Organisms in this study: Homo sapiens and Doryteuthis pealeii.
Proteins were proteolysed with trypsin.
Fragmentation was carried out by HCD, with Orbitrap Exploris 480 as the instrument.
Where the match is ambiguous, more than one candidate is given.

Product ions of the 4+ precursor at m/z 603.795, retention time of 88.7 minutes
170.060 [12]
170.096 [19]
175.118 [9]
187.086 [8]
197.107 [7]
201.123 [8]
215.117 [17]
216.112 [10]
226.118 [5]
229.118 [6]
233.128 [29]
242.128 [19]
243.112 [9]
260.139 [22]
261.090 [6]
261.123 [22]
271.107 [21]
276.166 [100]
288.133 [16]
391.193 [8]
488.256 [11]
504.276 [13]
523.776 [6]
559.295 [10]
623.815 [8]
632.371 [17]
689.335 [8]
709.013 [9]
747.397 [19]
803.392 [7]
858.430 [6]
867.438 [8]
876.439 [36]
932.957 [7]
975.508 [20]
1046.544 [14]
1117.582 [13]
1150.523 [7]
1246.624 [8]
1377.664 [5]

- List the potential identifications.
  WTPYMKDIMEAAVEDKLDTR
Estimated confidence: 99%

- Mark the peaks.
  175.118: y(1) +R; 276.166: y(2) +T; 391.193: y(3) +D; 504.276: y(4) +L; 632.371: y(5) +K; 747.397: y(6) +D; 876.439: y(7) +E; 975.508: y(8) +V; 488.256: y(8)^2; 1046.544: y(9) +A; 523.776: y(9)^2; 1117.582: y(10) +A; 559.295: y(10)^2; 1246.624: y(11) +E; 623.815: y(11)^2; 1377.664: y(12) +M; 689.335: y(12)^2; 803.392: y(14)^2 +DI; 867.438: y(15)^2 +K; 932.957: y(16)^2 +M; 709.013: y(18)^3 +PY; 288.133: b(2) +WT; 858.430: y(7)-H2O; 260.139: a(2); 201.123: DI-CO internal; 229.118: DI internal; 233.128: PY-CO internal; 261.090: ME internal; 261.123: PY internal

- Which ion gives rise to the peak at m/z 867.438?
  Peak m/z 867.438 -> y(15)^2: the last 15 residues (KDIMEAAVEDKLDTR), charge 2+.

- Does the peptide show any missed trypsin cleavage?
  Uncut after K6 and K16; total 2.

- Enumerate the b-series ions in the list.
  b2.